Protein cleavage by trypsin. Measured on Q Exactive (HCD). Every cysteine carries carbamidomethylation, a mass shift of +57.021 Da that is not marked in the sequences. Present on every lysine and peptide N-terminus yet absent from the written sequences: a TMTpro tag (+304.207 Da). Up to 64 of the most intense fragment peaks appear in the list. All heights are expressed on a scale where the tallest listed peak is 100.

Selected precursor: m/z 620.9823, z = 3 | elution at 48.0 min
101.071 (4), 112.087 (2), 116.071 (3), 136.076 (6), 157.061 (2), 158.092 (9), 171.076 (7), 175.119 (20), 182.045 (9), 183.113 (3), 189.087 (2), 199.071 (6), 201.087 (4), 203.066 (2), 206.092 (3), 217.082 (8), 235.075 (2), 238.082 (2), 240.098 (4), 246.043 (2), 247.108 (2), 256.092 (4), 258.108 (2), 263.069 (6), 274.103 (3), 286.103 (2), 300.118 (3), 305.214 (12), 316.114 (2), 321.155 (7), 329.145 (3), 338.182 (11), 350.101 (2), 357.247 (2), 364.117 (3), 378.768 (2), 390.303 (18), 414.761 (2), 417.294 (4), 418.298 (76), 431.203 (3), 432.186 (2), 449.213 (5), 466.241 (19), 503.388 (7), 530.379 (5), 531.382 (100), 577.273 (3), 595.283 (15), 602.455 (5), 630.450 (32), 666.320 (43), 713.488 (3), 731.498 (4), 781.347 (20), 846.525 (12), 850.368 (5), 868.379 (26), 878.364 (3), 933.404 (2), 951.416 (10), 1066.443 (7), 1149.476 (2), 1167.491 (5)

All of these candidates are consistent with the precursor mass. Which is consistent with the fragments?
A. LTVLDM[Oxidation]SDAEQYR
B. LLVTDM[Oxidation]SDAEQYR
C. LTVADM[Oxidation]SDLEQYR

(B)

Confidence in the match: high, 99%
Fragment ions: 101.07: imm Q, 112.09: imm R-NH3, 136.08: imm Y, 158.09: y1-NH3, 175.12: y1, 189.09: internal-TD-CO, 199.07: internal-TD-H2O, 201.09: internal-AE, 203.07: internal-SD, 217.08: internal-TD, 235.08: internal-M[Oxidation]S, 240.10: internal-EQ-H2O, 256.09: internal-SDA-H2O, 258.11: internal-EQ, 263.07: internal-DM[Oxidation], 274.10: internal-SDA, 305.21: cleaved tag, 316.11: internal-DAE, 321.16: y2-NH3, 329.15: internal-AEQ, 338.18: y2, 350.10: internal-DM[Oxidation]S, 364.12: internal-TDM[Oxidation], 390.30: a1, 418.30: b1, 449.21: y3-NH3, 466.24: y3, 503.39: a2, 531.38: b2, 577.27: y4-H2O, 595.28: y4, 602.46: a3, 630.45: b3, 666.32: y5, 713.49: b4-H2O, 731.50: b4, 781.35: y6, 846.53: b5, 850.37: y7-H2O, 868.38: y7, 951.42: y8-CH4SO, 1066.44: y9-CH4SO, 1167.49: y10-CH4SO